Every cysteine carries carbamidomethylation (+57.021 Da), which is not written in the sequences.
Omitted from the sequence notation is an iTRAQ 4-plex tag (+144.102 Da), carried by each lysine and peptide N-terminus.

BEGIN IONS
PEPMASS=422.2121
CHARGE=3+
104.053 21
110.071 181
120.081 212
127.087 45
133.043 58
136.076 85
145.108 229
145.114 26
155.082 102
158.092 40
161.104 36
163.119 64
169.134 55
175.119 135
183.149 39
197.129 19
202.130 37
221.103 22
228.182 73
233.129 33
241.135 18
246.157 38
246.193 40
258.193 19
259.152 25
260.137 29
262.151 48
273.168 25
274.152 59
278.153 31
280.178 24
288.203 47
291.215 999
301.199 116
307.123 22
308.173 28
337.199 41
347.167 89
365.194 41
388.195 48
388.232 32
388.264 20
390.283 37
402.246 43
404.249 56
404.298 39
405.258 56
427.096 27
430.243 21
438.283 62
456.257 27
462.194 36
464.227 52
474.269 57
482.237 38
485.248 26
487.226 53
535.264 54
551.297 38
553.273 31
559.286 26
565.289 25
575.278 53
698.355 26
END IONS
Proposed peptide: YSSAFCNK - 0.99
Error: -1.3 ppm; Matched intensity: 45%; Cleavages seen: 6 of 7; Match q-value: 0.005; Protein: Dolichyl-diphosphooligosaccharide--protein glycosyltransferase subunit TUSC3 (Tusc3, Q8BTV1); Taxon: Mus musculus; Neutral mass: 1263.614 Da
Annotated peaks: imm(F) at 120.081 | imm(C(cam)) at 133.043 | imm(Y) at 136.076 | intact tag at 145.108 | a1 at 280.178 | y1 at 291.215 | b1 at 308.173 | y2-NH3 at 388.232 | y2 at 405.258 | b3-H2O at 464.227 | b3 at 482.237 | b4-H2O at 535.264 | b4 at 553.273 | y3 at 565.289

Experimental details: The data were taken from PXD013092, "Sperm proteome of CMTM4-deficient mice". Species: Mus musculus. Digestion: trypsin. Data acquired on Q Exactive.